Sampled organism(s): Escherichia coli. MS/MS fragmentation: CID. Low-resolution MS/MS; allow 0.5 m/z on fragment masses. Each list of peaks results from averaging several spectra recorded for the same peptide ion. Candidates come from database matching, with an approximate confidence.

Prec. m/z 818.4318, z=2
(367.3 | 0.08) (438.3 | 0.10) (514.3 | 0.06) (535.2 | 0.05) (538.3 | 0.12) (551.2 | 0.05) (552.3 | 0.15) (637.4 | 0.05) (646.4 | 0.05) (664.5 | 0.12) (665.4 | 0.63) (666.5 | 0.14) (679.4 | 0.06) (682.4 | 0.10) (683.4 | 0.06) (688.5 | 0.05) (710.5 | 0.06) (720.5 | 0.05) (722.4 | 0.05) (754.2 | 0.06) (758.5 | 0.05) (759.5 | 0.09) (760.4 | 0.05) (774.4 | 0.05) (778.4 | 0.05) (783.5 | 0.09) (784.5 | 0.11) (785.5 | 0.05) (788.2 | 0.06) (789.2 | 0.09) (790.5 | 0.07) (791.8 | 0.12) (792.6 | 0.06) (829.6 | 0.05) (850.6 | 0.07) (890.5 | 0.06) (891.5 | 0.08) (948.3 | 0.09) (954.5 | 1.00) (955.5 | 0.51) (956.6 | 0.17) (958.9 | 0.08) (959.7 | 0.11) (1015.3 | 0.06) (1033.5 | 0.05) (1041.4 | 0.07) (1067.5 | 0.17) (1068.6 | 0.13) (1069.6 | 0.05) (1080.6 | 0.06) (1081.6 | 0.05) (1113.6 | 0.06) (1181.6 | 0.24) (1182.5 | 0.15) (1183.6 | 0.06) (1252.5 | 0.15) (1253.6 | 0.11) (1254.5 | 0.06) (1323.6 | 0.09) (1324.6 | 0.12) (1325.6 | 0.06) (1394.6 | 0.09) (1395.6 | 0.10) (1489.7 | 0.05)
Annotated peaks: y4 (538.3), y8 (954.5), y9 +I (1067.5), y10 +N (1181.6), y11 +A (1252.5), y12 +A (1323.6), y13 +A (1394.6), b7 (682.4), b14 (1489.7), b4-NH3 (367.3), b5-NH3 (438.3), b6-H2O (551.2), b6-NH3 (552.3), b7-NH3 (665.4), b11-H2O (1080.6), b13-H2O (1324.6), b7-NH3 isotope (666.5), b7 isotope (683.4), y8 isotope (955.5), y9 isotope (1068.6), y10 isotope (1182.5), y11 isotope (1253.6)
Sequence: QLAAANIFPGDMLFK (prob. 0.99)
Mods: none | Formula: C76H118N18O20S | Calculated monoisotopic mass: 1634.8490 Da | Share of listed intensity explained: 60% | Source protein: Isocitrate dehydrogenase kinase/phosphatase (aceK, P11071) | Location: 447-461 | Organism: Escherichia coli